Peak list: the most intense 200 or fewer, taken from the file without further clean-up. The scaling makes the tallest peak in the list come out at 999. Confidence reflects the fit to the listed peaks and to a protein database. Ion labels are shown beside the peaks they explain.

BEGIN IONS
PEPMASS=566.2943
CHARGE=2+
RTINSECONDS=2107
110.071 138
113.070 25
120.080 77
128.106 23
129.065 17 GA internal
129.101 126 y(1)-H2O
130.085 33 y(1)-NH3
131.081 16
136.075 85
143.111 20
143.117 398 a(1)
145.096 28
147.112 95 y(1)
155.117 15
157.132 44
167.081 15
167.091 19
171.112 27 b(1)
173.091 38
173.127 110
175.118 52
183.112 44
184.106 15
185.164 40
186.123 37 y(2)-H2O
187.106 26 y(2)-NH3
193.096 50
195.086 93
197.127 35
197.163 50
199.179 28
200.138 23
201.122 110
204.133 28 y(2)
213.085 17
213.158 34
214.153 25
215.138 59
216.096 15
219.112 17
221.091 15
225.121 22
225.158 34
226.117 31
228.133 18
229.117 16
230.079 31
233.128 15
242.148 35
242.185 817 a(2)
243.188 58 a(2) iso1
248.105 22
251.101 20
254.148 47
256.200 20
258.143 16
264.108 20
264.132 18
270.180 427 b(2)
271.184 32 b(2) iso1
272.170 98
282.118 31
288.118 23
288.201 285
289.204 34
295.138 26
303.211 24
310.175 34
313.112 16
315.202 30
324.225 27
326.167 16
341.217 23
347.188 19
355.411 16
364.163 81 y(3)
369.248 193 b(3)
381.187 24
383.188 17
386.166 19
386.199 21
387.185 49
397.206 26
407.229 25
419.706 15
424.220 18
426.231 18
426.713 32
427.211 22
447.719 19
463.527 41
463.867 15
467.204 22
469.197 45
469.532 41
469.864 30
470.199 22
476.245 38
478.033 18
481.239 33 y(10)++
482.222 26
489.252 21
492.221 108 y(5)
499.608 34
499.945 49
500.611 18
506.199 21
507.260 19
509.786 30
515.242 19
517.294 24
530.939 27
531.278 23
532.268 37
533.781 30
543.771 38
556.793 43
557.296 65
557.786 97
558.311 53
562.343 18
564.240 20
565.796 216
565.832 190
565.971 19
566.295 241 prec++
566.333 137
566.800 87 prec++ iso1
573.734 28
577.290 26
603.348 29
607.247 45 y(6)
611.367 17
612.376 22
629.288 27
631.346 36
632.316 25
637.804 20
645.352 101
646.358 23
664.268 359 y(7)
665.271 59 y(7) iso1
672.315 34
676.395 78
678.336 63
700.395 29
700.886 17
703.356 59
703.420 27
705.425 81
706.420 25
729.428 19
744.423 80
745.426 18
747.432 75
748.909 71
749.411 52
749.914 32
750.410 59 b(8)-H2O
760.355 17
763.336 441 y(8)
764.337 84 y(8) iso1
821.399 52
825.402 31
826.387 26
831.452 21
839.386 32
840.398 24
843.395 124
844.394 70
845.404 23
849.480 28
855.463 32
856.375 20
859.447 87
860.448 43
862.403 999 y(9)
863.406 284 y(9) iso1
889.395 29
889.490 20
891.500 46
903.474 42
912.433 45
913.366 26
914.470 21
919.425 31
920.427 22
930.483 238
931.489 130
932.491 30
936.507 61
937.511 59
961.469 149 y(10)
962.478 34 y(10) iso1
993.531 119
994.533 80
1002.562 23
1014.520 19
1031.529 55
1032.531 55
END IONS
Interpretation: [Carbamidomethyl]-LVVVGDGAC[Carbamidomethyl]GK
ID confidence: leaning, 80%
Close rivals: none in contention
Measured neutral mass: 1130.574 Da

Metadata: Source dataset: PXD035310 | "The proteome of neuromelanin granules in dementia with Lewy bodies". The sample under study is from Homo sapiens. Digestion enzyme: trypsin. Setup: Orbitrap Fusion Lumos, HCD.